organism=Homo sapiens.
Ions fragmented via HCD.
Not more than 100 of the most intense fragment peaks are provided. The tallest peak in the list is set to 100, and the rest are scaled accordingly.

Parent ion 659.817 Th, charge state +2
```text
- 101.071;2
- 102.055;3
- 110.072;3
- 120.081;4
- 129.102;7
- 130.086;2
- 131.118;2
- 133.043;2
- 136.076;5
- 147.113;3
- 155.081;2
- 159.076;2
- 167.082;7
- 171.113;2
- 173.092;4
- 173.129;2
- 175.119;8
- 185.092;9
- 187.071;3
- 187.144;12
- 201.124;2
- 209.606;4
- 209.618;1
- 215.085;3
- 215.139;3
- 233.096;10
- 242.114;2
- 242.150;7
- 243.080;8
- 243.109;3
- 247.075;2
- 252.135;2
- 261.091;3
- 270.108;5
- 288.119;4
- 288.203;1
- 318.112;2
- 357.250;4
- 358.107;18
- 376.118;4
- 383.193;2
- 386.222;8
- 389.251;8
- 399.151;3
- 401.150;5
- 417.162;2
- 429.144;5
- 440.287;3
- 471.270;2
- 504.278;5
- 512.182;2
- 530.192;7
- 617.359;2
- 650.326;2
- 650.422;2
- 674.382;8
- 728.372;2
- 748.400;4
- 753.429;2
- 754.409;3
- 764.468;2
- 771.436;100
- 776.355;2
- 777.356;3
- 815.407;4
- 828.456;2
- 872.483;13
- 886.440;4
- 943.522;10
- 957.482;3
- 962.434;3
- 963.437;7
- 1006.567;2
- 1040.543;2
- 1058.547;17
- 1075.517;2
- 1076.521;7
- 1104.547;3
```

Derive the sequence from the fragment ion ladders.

Precursor neutral mass is 1317.619 Da (m/z 659.817, charge state 2+).

From a start of water plus a proton (19.018), the y ions read from the C-terminal end:
y1 175.119: +156.101 = R
y3 389.251: +214.132 = a gap (could be L/I + T, in either order)
y4 504.278: +115.027 = D
y5 617.359: +113.081 = L/I
y6 674.382: +57.023 = G
y7 771.436: +97.054 = P
y8 872.483: +101.047 = T
y9 943.522: +71.039 = A
y10 1058.547: +115.025 = D
End of the y ladder to MH+: 260.08 = a gap (could be E + M, in either order)

With a proton (1.007) as the starting point, the b ladder from the N-terminus reads:
b2 261.091: +260.084 = a gap (could be E + M, in either order)
b3 376.118: +115.027 = D

Together the steps give <260.084>DATPGLD<214.132>R, with each open stretch written as its mass. L = Leu or Ile.

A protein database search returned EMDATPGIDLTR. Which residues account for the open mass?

The gap of 260.084 is EM, calculated 260.083.
The gap of 214.132 is LT, calculated 214.132.
Whole peptide: calculated 1317.623 Da, measured 1317.619.

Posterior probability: 0.99
Ion assignments:
- a(1)+, 102.055
- PG internal, 155.081
- DA-CO internal, 159.076
- GI internal, 171.113
- AT internal, 173.092
- y(1)+, 175.119
- DA internal, 187.071
- LT-CO internal, 187.144
- LT internal, 215.139
- a(2)+, 233.096
- b(2)-H2O+, 243.080
- MD internal, 247.075
- b(2)+, 261.091
- DAT-H2O internal, 270.108
- DAT internal, 288.119
- MDA internal, 318.112
- b(3)-H2O+, 358.107
- b(3)+, 376.118
- PGID internal, 383.193
- y(7)++, 386.222
- y(3)+, 389.251
- b(4)-H2O+, 429.144
- y(4)+, 504.278
- b(5)-H2O+, 530.192
- y(5)+, 617.359
- y(6)+, 674.382
- y(7)-H2O+, 753.429
- y(7)-NH3+, 754.409
- y(7)+, 771.436
- y(8)+, 872.483
- y(9)+, 943.522
- y(10)-H2O+, 1040.543
- y(10)+, 1058.547